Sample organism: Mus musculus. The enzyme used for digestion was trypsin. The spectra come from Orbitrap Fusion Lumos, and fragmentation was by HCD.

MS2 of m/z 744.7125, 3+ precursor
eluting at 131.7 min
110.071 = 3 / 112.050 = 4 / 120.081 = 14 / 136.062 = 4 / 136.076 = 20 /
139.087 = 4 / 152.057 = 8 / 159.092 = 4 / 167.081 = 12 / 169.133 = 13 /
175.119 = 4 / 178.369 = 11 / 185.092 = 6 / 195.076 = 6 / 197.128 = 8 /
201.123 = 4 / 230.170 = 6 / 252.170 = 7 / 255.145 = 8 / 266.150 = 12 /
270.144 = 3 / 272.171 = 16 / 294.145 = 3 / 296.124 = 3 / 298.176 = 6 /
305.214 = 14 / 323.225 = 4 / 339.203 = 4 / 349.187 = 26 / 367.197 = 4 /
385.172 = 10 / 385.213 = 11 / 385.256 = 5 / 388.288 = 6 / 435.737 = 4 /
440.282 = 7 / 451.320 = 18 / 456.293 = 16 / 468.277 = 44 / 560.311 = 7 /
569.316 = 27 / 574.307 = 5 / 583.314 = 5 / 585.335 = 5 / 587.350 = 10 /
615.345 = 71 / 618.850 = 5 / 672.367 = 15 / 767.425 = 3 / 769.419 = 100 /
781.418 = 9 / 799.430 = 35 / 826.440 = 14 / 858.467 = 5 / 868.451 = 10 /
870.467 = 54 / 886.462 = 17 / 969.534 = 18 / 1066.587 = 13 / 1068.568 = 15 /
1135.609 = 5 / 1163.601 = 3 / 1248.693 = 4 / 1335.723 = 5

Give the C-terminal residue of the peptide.
Arginine, i.e. R.

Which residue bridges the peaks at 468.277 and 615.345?
They sit 147.068 apart, and that matches phenylalanine (F) (residue mass 147.068).

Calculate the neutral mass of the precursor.
It is 2231.116 Da, since (m/z − 1.00728) × 3 gives that value.

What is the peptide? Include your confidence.
[+304.2071]-YFPSSLS[+79.9663]PVTPSEALPR
Confidence: high, 99%

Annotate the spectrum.
120.081 immonium F, 136.076 immonium Y, 167.081 internal PS-H2O, 169.133 internal PV-CO, 175.119 y(1), 185.092 internal PS, 197.128 internal PV, 201.123 internal SL, 255.145 y(2)-NH3, 272.171 y(2), 298.176 internal PVT, 305.214 cleaved tag, 385.172 internal PSEA, 385.213 y(7)++, 385.256 y(3), 435.737 y(8)++, 440.282 a(1), 456.293 y(4), 468.277 b(1), 585.335 y(5), 587.350 a(2), 615.345 b(2), 672.367 y(6), 769.419 y(7), 781.418 b(4)-H2O, 799.430 b(4), 858.467 a(5), 868.451 b(5)-H2O, 870.467 y(8), 886.462 b(5), 969.534 y(9), 1066.587 y(10), 1068.568 b(7)-H3PO4, 1135.609 y(11)-H3PO4, 1248.693 y(12)-H3PO4, 1335.723 y(13)-H3PO4

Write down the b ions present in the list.
b1, b2, b4 and b5.